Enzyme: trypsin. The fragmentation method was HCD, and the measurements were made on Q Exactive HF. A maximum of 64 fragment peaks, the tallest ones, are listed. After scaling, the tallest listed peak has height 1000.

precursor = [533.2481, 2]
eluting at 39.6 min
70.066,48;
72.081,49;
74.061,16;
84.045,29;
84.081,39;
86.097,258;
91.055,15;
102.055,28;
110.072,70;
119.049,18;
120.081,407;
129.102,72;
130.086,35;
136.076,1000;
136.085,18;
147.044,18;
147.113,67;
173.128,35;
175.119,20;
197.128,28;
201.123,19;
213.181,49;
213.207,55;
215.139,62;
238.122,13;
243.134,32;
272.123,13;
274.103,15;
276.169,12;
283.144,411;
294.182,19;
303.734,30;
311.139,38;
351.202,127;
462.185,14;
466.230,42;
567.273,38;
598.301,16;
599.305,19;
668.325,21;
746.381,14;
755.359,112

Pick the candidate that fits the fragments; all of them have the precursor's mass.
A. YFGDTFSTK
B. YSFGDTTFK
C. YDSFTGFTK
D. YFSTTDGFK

Answer: D, YFSTTDGFK. Matched b and y ions stand at 3 for A, 3 for B, 1 for C and 8 for D.

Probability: 99%
Labelled peaks:
  74.061 Imm-T
  84.081 Imm-K-NH3
  120.081 Imm-F
  129.102 y1-H2O
  130.086 y1-NH3
  136.076 Imm-Y
  147.113 y1
  274.103 internal TDG
  276.169 y2-H2O
  283.144 a2
  294.182 y2
  311.139 b2
  351.202 y3
  466.230 y4
  567.273 y5
  668.325 y6
  755.359 y7